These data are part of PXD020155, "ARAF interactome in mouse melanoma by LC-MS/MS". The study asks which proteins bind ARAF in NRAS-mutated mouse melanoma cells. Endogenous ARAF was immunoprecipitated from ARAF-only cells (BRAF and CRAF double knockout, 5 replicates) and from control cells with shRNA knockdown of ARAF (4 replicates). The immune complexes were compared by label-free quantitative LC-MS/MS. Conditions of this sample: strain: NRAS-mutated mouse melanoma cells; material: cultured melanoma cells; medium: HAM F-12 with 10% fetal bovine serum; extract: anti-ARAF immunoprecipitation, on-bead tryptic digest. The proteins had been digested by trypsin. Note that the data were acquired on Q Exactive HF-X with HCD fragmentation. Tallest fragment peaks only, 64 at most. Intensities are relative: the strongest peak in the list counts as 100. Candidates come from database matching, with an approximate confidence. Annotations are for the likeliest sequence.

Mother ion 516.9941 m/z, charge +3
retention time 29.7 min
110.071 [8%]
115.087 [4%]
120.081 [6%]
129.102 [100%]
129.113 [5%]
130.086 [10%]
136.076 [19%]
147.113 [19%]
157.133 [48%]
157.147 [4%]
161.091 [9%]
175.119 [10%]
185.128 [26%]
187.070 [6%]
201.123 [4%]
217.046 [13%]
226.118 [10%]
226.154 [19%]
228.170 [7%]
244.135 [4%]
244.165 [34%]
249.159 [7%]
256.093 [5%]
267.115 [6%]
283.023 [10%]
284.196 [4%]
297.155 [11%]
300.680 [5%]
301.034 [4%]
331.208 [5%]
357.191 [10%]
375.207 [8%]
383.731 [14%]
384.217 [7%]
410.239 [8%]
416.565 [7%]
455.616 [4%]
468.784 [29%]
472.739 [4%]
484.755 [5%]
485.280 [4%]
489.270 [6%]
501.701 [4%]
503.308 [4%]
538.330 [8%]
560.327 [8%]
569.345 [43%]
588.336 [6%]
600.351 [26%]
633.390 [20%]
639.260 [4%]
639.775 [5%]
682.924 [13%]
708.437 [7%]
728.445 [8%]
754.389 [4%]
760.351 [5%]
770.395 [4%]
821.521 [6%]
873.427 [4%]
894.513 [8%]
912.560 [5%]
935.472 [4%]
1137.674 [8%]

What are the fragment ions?
147.113 = y1+ +K, 244.165 = y2+ +P, 375.207 = y3+ +M, 600.351 = y5+ +PK, 300.680 = y5++, 728.445 = y6+ +K, 912.560 = y8+ +AI, 1137.674 = y10+ +PQ, 569.345 = y10++, 633.390 = y11++ +K, 682.924 = y12++ +V, 455.616 = y12+++, 185.128 = b2+ +AL, 284.196 = b3+ +V, 708.437 = b7+, 821.521 = b8+ +I, 129.102 = y1-H2O+, 130.086 = y1-NH3+, 226.154 = y2-H2O+, 157.133 = a2+, 226.118 = PQ internal, 228.170 = VK internal, 297.155 = PQA internal, 410.239 = PQAI internal, 538.330 = PQAIK internal

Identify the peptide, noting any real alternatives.
ALVKPQAIKPKMPK, probability 0.99